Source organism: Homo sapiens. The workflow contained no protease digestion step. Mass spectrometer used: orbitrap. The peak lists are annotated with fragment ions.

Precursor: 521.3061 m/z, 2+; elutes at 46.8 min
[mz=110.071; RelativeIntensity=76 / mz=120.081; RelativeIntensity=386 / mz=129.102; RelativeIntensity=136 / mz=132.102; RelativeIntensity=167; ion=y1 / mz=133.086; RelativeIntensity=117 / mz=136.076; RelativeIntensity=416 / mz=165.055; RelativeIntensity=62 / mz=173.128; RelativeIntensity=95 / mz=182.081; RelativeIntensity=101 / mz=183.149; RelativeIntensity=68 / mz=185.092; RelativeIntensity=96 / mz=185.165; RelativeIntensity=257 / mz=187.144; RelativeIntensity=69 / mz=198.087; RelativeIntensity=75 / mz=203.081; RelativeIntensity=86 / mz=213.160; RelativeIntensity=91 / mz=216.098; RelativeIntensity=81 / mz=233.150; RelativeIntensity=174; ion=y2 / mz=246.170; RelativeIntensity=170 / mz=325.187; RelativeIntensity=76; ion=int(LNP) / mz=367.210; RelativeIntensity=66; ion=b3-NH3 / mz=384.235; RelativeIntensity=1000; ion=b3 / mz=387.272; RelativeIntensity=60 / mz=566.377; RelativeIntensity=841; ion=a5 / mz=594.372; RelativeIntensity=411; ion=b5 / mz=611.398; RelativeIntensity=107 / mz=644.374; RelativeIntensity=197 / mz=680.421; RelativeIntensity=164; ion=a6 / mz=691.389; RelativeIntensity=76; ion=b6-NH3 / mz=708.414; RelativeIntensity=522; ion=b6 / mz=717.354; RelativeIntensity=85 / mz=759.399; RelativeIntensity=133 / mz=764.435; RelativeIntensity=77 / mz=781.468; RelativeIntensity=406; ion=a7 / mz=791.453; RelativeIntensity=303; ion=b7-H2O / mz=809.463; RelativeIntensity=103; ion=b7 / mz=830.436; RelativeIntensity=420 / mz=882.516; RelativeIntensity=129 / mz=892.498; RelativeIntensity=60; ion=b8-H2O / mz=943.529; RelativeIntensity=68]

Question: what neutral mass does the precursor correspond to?
By the relation M = (m/z − 1.00728) × 2, M is 1040.598 Da.

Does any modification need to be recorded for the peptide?
The answer is no.

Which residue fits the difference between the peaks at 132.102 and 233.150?
Observed difference: 101.048. Matching residue: threonine (T). Residue mass: 101.048.

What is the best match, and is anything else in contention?
RLNPINTTL - 0.99

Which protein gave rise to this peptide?
Protein NDRG3 (NDRG3, Q9UGV2), residues 276 to 284.